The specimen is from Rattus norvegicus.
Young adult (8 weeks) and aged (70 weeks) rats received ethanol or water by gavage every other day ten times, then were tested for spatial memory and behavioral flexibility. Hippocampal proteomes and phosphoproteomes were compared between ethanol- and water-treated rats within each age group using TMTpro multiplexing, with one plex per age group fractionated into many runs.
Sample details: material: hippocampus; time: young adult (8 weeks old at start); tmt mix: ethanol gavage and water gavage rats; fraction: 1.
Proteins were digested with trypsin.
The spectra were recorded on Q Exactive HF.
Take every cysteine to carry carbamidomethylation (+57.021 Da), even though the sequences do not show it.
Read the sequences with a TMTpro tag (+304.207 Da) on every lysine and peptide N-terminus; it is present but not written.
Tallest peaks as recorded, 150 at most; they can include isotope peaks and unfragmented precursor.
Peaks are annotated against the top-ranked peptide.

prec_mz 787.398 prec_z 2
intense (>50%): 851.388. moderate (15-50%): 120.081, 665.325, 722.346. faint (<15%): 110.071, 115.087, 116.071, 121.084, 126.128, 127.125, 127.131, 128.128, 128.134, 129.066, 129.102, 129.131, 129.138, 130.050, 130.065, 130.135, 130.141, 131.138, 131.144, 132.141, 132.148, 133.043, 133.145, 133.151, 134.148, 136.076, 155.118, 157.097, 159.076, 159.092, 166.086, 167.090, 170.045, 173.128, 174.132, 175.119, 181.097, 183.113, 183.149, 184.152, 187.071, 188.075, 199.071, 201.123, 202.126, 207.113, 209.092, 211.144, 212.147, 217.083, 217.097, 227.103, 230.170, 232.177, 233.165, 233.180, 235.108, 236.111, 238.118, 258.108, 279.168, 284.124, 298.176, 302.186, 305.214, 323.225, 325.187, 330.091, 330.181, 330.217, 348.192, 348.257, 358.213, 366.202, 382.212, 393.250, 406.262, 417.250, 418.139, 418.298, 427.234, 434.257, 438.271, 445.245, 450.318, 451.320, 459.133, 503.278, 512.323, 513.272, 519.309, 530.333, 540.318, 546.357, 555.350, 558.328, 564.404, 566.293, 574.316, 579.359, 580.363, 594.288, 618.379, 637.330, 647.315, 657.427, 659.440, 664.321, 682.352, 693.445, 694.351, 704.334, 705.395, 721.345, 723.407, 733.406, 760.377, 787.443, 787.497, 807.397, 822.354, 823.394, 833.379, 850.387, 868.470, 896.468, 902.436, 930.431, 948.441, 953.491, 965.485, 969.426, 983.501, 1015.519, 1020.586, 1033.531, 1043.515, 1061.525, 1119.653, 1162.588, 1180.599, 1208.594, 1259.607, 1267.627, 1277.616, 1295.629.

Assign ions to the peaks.
166.086: y1 +F
279.168: y2 +L
366.202: y3 +S
513.272: y4 +F
723.407: y6 +PL
434.257: b1 +E
594.288: b2 +C
665.325: b3 +A
722.346: b4 +G
851.388: b5 +E
948.441: b6 +P
1061.525: b7 +L
1208.594: b8 +F
1295.629: b9 +S
348.192: y3-18
705.395: y6-18
647.315: b3-18
704.334: b4-18
833.379: b5-18
930.431: b6-18
1043.515: b7-18
1277.616: b9-18
406.262: a1
566.293: a2
637.330: a3
694.351: a4
823.394: a5
1033.531: a7
1180.599: a8
1267.627: a9
129.066: int AG
159.076: int GE-28
173.128: int SL-28
183.113: int SL-18
183.149: int PL-28
187.071: int GE
201.123: int SL
207.113: int FS-28
209.092: int EP-18
211.144: int PL
217.097: int FS-18
227.103: int EP
235.108: int FS
258.108: int AGE
284.124: int GEP
358.213: int PLF
418.139: int CAGE
445.245: int PLFS
558.328: int PLFSL
120.081: imm. F
133.043: imm. C(cam)
305.214: cleaved tag
126.128: tag reporter
127.125: tag reporter
127.131: tag reporter
128.128: tag reporter
128.134: tag reporter
129.131: tag reporter
129.138: tag reporter
130.135: tag reporter
130.141: tag reporter
131.138: tag reporter
131.144: tag reporter
132.141: tag reporter
132.148: tag reporter
133.145: tag reporter
133.151: tag reporter
134.148: tag reporter
121.084: imm. F 13C
167.090: y1 13C
174.132: int SL-28 13C
184.152: int PL-28 13C
188.075: int GE 13C
202.126: int SL 13C
212.147: int PL 13C
236.111: int FS 13C

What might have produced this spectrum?
ECAGEPLFSLF (prob. 99%)

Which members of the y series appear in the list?
y1, y2, y3, y4 and y6.